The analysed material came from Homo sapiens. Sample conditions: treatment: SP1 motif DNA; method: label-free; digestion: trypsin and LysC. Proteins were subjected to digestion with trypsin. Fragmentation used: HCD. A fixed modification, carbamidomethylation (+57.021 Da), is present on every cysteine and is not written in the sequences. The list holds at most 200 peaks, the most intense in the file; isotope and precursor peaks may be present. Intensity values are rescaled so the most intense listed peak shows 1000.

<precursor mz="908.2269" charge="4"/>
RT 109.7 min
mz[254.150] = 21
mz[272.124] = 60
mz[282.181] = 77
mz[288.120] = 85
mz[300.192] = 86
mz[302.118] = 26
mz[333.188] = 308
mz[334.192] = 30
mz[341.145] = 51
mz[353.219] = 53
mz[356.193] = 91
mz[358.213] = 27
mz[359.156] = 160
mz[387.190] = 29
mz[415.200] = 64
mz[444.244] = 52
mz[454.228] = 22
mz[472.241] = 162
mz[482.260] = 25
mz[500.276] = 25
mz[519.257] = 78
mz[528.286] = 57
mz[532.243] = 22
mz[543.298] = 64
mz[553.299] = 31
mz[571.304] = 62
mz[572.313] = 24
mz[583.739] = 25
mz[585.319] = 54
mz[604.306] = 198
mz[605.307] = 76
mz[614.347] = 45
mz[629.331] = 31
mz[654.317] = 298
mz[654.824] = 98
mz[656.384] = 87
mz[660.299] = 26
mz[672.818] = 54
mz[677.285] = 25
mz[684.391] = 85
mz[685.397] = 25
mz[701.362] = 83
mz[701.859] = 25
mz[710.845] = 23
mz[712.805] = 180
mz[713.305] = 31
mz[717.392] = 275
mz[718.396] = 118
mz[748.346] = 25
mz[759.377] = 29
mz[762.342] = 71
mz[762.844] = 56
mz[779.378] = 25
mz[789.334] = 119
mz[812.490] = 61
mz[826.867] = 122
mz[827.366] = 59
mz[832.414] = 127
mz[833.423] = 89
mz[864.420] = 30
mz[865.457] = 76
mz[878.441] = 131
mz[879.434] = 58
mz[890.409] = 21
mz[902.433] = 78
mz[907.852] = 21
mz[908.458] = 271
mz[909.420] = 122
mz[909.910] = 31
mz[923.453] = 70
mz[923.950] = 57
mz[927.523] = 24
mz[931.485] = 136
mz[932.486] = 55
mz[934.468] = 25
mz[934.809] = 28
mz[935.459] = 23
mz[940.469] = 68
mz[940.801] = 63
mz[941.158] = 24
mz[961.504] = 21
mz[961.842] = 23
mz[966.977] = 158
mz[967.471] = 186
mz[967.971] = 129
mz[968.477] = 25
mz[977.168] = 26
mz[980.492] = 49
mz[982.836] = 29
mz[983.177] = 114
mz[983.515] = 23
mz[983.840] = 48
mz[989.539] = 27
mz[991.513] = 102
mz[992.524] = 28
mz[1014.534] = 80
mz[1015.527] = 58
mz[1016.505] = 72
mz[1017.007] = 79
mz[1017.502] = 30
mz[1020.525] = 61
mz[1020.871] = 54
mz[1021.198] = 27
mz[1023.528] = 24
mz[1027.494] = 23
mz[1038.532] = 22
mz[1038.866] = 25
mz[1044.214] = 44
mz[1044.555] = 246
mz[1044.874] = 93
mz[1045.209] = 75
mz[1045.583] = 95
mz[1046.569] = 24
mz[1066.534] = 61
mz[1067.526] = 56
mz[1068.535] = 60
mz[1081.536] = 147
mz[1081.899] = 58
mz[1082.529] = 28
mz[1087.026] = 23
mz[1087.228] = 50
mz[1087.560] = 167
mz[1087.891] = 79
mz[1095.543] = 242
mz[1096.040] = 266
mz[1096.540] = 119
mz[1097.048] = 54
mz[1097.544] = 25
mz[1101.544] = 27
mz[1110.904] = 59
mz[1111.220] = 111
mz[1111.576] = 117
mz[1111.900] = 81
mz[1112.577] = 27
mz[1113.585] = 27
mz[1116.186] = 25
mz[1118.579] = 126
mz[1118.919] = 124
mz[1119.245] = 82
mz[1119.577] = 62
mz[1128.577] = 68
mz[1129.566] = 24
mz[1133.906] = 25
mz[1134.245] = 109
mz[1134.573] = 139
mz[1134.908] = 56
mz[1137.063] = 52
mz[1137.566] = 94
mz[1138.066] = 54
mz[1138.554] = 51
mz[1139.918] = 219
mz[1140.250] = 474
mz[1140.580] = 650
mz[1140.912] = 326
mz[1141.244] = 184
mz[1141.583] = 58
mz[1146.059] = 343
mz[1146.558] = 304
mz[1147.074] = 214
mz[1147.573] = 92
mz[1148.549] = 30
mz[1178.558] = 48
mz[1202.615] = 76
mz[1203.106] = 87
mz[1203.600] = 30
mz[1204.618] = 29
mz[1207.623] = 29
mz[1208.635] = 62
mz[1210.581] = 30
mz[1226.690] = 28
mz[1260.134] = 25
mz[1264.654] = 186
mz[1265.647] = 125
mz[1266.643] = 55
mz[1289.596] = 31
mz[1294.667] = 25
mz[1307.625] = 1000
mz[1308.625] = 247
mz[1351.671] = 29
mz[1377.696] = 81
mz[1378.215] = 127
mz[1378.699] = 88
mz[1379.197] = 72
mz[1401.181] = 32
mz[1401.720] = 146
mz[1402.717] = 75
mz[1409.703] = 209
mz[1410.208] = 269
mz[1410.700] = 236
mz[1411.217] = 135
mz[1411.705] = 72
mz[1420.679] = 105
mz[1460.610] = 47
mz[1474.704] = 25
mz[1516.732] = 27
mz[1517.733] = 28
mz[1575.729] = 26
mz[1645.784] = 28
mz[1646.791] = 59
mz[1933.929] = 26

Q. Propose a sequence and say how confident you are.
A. VLSAEALKPGM(+15.99)LLTGTVSSLEDHGYLVDIGVDGTR
Confidence in the match: secure

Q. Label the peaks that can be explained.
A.
ion	m/z
y33³⁺ iso2	1140.58
y33³⁺ iso1	1140.25
y22²⁺	1146.06
y33³⁺ iso3	1140.91
y3	333.19
y22²⁺ iso1	1146.56
y7	717.39
y27²⁺ iso1	1410.21
y21²⁺ iso1	1096.04
y10	1044.56
y21²⁺	1095.54
y27²⁺ iso2	1410.70
y33³⁺	1139.92
y27²⁺	1409.70
y6	604.31
y12	1264.65
y18²⁺ iso1	967.47
y31³⁺ iso1	1087.56
int(SAEA)	359.16
y18²⁺	966.98
y13	1401.72
y9	931.49
y18²⁺ iso2	967.97
y8	832.41
y12 iso1	1265.65
y21²⁺ iso2	1096.54
y7 iso1	718.40
y22-NH3²⁺	1137.57
y32⁴⁺	833.42
y23²⁺ iso1	1203.11
b3	300.19
int(SAE)	288.12
b7	684.39
y13²⁺	701.36
y27-CH4SO²⁺	1377.70
y19²⁺ iso1	1017.01
y31³⁺ iso2	1087.89
b3-H2O	282.18
y23²⁺	1202.62
y6 iso1	605.31
y13 iso1	1402.72
y19²⁺	1016.51
y17²⁺	923.45
int(PGM(+15.99)L)	415.20
b6	571.30
y29³⁺	1020.53
b8	812.49
int(AEA)	272.12
y32³⁺	1110.90
y17²⁺ iso1	923.95
int(PGM(+15.99)LL)	528.29
y9 iso1	932.49
y12 iso2	1266.64
y21²⁺ iso3	1097.05
y22-NH3²⁺ iso1	1138.07
b4-H2O	353.22
y22-H2O²⁺	1137.06
y31³⁺	1087.23
y30³⁺	1044.21
y27-NH3²⁺	1401.18
int(PGM(+15.99)LLT)	629.33
b6-H2O	553.30
y3 iso1	334.19
y23²⁺ iso2	1203.60
y19²⁺ iso2	1017.50
y28³⁺	982.84
y11	1207.62
y15	1645.78
b12	1226.69
y14 iso1	1517.73
b11	1113.59
y14	1516.73
int(PGM(+15.99))	302.12
b5	500.28
y13²⁺ iso1	701.86
b5-H2O	482.26
y18²⁺ iso3	968.48
b7 iso1	685.40
b19-H2O²⁺	927.52
b6 iso1	572.31
y21-NH3²⁺	1087.03